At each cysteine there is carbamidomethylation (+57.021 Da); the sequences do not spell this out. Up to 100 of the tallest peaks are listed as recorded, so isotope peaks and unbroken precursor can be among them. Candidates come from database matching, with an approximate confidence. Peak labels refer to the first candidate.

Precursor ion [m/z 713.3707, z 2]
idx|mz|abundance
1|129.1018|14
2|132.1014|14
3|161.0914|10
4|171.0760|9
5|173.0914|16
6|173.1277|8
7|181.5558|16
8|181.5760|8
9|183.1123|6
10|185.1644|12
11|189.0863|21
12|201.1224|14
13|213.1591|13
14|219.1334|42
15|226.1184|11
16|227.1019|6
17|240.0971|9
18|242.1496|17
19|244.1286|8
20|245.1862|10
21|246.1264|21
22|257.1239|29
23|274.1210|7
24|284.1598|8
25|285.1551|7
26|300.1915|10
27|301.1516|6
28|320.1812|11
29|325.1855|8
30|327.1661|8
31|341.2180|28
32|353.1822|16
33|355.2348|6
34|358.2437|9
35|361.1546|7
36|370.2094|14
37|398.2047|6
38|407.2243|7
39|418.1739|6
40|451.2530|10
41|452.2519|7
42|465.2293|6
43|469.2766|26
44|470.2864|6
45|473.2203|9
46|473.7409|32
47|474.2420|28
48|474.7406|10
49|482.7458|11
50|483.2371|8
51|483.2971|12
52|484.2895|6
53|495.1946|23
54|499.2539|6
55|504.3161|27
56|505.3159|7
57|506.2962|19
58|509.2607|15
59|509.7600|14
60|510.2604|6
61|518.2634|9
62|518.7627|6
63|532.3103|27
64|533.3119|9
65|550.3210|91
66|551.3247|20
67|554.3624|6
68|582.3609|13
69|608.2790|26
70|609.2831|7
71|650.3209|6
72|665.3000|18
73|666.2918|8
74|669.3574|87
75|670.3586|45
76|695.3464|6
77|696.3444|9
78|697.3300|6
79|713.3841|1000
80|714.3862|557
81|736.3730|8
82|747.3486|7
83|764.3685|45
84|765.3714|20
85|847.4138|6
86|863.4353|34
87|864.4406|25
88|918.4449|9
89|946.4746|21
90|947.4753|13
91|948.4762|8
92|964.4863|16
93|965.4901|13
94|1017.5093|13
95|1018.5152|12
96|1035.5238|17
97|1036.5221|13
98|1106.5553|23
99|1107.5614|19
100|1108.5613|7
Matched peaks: 132.1014 -> y1+ +L, 219.1334 -> y2+ +S, 320.1812 -> y3+ +T, 495.1946 -> b4+, 608.2790 -> b5+ +L, 665.3000 -> b6+ +G, 764.3685 -> b7+ +V, 863.4353 -> b8+ +V, 964.4863 -> b9+ +T, 482.7458 -> b9++, 1035.5238 -> b10+ +A, 518.2634 -> b10++, 1106.5553 -> b11+ +A, 201.1224 -> y2-H2O+, 747.3486 -> b7-NH3+, 946.4746 -> b9-H2O+, 473.7409 -> b9-H2O++, 1017.5093 -> b10-H2O+, 509.2607 -> b10-H2O++, 736.3730 -> a7+, 226.1184 -> TAA-H2O internal, 244.1286 -> TAA internal, 300.1915 -> VVT internal, 474.2420 -> b9-H2O++ M+1, 474.7406 -> b9-H2O++ M+2, 509.7600 -> b10-H2O++ M+1, 510.2604 -> b10-H2O++ M+2, 518.7627 -> b10++ M+1, 609.2831 -> b5+ M+1, 765.3714 -> b7+ M+1, 864.4406 -> b8+ M+1, 947.4753 -> b9-H2O+ M+1, 948.4762 -> b9-H2O+ M+2, 965.4901 -> b9+ M+1, 1018.5152 -> b10-H2O+ M+1, 1036.5221 -> b10+ M+1, 1107.5614 -> b11+ M+1, 1108.5613 -> b11+ M+2
First choice: NDQHLGVVTAATSL
Certainty: 99%
Not ruled out: none found
Modifications: none
Calculated mass: 1424.7260 Da
Precursor error: +0.6 ppm
Share of listed intensity explained: 21%
Backbone bonds with an ion: 10 of 13
From protein: AP-2 complex subunit alpha-2 (AP2A2, O94973)
Residues: 197-210
Observed mass: 1424.727 Da
Residues the ladder does not order: N1-H4

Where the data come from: organism=Homo sapiens. The proteins had been digested by chymotrypsin. The measurements used Orbitrap Eclipse as the mass spectrometer and HCD for fragmentation.